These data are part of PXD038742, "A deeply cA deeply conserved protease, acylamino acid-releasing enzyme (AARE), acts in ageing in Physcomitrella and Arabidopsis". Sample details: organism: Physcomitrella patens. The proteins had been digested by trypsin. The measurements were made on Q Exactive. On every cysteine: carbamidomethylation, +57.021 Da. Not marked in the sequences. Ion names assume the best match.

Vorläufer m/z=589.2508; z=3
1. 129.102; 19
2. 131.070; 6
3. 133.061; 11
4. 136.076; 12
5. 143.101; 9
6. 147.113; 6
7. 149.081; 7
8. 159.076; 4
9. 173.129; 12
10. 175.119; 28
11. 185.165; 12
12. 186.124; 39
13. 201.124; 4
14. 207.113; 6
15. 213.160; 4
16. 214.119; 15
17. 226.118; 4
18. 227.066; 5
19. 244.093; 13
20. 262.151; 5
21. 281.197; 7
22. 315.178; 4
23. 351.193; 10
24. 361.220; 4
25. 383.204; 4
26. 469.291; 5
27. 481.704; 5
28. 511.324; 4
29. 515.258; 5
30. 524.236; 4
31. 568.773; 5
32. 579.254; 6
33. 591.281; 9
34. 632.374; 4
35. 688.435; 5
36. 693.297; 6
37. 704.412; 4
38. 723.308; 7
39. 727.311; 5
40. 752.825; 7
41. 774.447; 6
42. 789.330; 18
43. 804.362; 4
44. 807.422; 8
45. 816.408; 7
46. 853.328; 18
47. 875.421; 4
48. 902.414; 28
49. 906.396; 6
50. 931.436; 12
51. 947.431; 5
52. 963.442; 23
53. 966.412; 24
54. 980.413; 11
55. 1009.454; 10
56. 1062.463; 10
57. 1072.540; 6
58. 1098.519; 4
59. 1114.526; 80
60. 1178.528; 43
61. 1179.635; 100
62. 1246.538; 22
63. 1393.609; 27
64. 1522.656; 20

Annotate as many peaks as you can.
175.119 y1; 1393.609 y11; 1246.538 y10; 1522.656 y12; 244.093 b2; 931.436 y7; 351.193 y5²⁺; 816.408 y6; 752.825 y12-H2O²⁺; 579.254 y9-H2O²⁺; 227.066 b2-NH3

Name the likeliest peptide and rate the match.
1. DQEFAEDDDNQRQR | firm

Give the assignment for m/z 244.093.
Ion b2 is the peak at m/z 244.093: the first 2 residues (DQ), charge 1+.

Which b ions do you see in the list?
b2.

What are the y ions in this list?
y1, y5, y6, y7, y10, y11 and y12.

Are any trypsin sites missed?
The count is 1, after R12.